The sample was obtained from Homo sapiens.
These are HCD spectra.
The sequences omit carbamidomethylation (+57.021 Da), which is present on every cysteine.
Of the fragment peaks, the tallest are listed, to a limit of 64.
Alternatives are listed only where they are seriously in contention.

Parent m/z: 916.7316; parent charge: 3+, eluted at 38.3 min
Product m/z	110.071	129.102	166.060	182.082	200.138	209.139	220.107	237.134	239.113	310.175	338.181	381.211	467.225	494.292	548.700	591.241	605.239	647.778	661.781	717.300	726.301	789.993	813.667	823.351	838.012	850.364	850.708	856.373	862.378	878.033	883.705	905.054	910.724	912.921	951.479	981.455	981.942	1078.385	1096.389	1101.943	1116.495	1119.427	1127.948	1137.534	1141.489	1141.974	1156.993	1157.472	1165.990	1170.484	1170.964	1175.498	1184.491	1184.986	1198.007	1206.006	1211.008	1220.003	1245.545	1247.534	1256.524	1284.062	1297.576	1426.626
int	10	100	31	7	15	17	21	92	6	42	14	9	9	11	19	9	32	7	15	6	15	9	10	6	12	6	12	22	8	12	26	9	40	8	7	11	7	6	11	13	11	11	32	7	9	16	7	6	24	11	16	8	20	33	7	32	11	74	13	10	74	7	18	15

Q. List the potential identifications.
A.
  VHTECCHGDLLECADDRADLAKY	0.99

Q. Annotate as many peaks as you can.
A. {"110.071": "imm(H)", "182.082": "y(1)", "200.138": "internal AK", "209.139": "a(2)", "237.134": "b(2)", "239.113": "internal HT", "310.175": "y(2)", "338.181": "b(3)", "381.211": "y(3)", "467.225": "b(4)", "494.292": "y(4)", "548.700": "b(9)(2+)", "605.239": "b(10)(2+)", "661.781": "b(11)(2+)", "717.300": "b(12)-H2O(2+)", "726.301": "b(12)(2+)", "883.705": "y(22)(3+)", "910.724": "precursor-H2O(3+)", "912.921": "y(16)(2+)", "951.479": "y(8)", "981.455": "y(17)(2+)", "1078.385": "b(9)-H2O", "1096.389": "b(9)", "1119.427": "b(19)-NH3(2+)", "1127.948": "b(19)(2+)", "1137.534": "y(10)", "1141.489": "y(19)(2+)", "1175.498": "b(20)-H2O(2+)", "1184.491": "b(20)(2+)", "1184.986": "b(20)(2+) iso1", "1206.006": "y(20)(2+)", "1211.008": "b(21)-H2O(2+)", "1220.003": "b(21)(2+)", "1247.534": "y(21)-H2O(2+)", "1256.524": "y(21)(2+)", "1284.062": "b(22)(2+)", "1297.576": "y(11)", "1426.626": "y(12)"}